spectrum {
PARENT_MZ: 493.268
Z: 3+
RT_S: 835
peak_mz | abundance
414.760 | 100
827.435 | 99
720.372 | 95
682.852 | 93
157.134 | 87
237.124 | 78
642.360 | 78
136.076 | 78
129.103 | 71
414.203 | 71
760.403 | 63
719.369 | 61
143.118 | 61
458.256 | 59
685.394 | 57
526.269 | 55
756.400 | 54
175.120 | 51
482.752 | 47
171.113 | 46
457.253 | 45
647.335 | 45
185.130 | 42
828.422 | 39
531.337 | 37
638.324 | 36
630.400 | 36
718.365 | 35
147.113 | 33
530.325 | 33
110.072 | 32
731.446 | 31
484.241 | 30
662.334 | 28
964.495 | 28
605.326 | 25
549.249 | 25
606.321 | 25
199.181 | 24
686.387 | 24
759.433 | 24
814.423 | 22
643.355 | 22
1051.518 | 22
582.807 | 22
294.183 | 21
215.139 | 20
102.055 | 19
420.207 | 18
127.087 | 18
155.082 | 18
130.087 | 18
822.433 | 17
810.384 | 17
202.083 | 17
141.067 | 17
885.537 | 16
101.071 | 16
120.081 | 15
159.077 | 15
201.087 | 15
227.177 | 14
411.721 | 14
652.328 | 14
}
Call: LAEISHANPEQLR
Match probability: 99%
Alternatives: none close
Calculated monoisotopic mass: 1476.7685 Da
Intensity explained: 34%
Backbone bonds with an ion: 9 of 12
Protein: Uncharacterized protein (DEACI_1332, A0A8S0Y2N3)
Residues: 155-167
Measured neutral mass: 1476.782 Da
Order not shown by the fragments: P9-L12
Interpreted peaks: immonium Q (101.071); immonium E (102.055); immonium H (110.072); a2 (157.134); y1 (175.120); b2 (185.130); y8^2 (482.752); y9^2 (526.269); y10^2 (582.807); y11-18^2 (638.324); y5 (642.360); y11^2 (647.335); b12^2 (652.328); y12^2 (682.852); y6 (756.400); y7 (827.435); y8 (964.495); y9 (1051.518)

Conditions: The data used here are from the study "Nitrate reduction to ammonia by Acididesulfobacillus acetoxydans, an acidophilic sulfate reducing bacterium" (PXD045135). The sample comes from Acididesulfobacillus acetoxydans. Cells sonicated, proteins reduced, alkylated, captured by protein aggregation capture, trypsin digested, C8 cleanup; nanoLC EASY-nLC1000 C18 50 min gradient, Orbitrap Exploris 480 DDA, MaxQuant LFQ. For digestion, trypsin was used. Instrument: Orbitrap Exploris 480; fragmentation: HCD.